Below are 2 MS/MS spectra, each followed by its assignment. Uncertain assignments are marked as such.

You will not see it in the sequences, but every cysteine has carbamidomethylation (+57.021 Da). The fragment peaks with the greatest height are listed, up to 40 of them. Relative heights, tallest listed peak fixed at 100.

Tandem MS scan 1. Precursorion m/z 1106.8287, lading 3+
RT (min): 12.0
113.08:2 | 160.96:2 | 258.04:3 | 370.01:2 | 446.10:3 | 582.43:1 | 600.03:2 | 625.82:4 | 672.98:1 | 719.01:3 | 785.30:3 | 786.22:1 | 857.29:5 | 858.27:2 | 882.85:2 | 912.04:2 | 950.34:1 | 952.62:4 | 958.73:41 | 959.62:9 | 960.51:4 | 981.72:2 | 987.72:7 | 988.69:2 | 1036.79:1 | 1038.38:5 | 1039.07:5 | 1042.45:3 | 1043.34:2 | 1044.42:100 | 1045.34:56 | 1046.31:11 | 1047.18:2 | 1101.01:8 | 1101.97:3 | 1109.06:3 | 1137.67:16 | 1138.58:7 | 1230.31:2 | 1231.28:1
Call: GM[Oxidation]PGSP[Oxidation]GGP[Oxidation]GSDGKP[Oxidation]GP[Oxidation]PGSQGESGRP[Oxidation]GPPGPSGP[Oxidation]R
Certainty: very low
Other possibilities: GM[Oxidation]PGSP[Oxidation]GGP[Oxidation]GSDGKP[Oxidation]GP[Oxidation]PGSQGESGRPGPP[Oxidation]GPSGP[Oxidation]R [very low]; GM[Oxidation]PGSP[Oxidation]GGP[Oxidation]GSDGKP[Oxidation]GP[Oxidation]PGSQGESGRP[Oxidation]GPPGP[Oxidation]SGPR [very low]; GM[Oxidation]PGSP[Oxidation]GGP[Oxidation]GSDGKP[Oxidation]GP[Oxidation]PGSQGESGRPGPP[Oxidation]GP[Oxidation]SGPR [very low]
The doubt is over which residue is modified.
Assigned peaks under the best match:
113.08:2 (unassigned) | 160.96:2 (unassigned) | 258.04:3 (unassigned) | 370.01:2 (unassigned) | 446.10:3 (b5) | 582.43:1 (unassigned) | 600.03:2 (unassigned) | 625.82:4 (y13^2) | 672.98:1 (unassigned) | 719.01:3 (y15^2) | 785.30:3 (unassigned) | 786.22:1 (unassigned) | 857.29:5 (unassigned) | 858.27:2 (unassigned) | 882.85:2 (unassigned) | 912.04:2 (unassigned) | 950.34:1 (unassigned) | 952.62:4 (unassigned) | 958.73:41 (y31^3) | 959.62:9 (unassigned) | 960.51:4 (unassigned) | 981.72:2 (unassigned) | 987.72:7 (y32^3) | 988.69:2 (unassigned) | 1036.79:1 (unassigned) | 1038.38:5 (unassigned) | 1039.07:5 (y34^3) | 1042.45:3 (unassigned) | 1043.34:2 (unassigned) | 1044.42:100 (unassigned) | 1045.34:56 (unassigned) | 1046.31:11 (unassigned) | 1047.18:2 (unassigned) | 1101.01:8 (p-18^3) | 1101.97:3 (unassigned) | 1109.06:3 (y23^2) | 1137.67:16 (y24^2) | 1138.58:7 (unassigned) | 1230.31:2 (unassigned) | 1231.28:1 (unassigned)

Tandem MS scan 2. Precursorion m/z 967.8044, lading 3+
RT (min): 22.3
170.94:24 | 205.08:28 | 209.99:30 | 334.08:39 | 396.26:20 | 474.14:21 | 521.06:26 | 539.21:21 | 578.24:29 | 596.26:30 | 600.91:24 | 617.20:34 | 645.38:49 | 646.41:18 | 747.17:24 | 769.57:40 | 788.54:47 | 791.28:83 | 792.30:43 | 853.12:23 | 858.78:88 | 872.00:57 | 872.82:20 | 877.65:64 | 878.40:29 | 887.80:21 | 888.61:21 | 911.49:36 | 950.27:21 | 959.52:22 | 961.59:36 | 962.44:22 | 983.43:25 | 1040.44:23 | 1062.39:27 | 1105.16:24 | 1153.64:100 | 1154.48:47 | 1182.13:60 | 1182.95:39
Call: unidentified

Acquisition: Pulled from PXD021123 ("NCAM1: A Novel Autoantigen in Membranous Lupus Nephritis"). The material is from Homo sapiens. The sample: material: frozen kidney biopsy tissue; extract: IgG co-immunoprecipitation (protein G beads). Digestion was done with trypsin. Note that the data were acquired on Orbitrap Fusion Lumos with HCD fragmentation. Fragment tolerance: 0.5 m/z.